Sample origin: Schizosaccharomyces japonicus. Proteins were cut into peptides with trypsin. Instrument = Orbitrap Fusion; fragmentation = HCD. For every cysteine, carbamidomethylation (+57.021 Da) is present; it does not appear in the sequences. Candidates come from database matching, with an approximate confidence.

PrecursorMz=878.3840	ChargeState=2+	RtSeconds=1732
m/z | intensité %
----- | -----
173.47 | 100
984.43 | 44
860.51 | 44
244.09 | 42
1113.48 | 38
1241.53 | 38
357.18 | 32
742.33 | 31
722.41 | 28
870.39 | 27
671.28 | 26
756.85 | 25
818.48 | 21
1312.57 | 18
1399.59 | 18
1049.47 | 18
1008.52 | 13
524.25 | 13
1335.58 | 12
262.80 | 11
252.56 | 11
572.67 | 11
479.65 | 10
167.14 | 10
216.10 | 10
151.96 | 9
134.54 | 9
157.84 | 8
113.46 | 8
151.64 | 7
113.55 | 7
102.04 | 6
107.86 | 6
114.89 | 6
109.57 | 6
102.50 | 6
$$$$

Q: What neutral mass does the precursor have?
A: 1754.753 Da, i.e. (m/z − 1.00728) × 2.

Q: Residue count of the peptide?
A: The peptide is 15 residues long.

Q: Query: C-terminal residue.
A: Arginine, R.

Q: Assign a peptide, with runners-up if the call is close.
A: NELSAQENQAM(ox)DAYR
Conf.: 99%
Competing matches: n/a

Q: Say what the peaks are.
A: a2 216.10, b2 244.09, b3 357.18, y4 524.25, y5 671.28, y6 742.33, y13 2+ 756.85, y7 870.39, y8 984.43, y9-CH4SO 1049.47, y9 1113.48, y10 1241.53, y11 1312.57, y12 1399.59

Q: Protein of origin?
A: orotate phosphoribosyltransferase (ura5, B6JWC0), residues 195 to 209.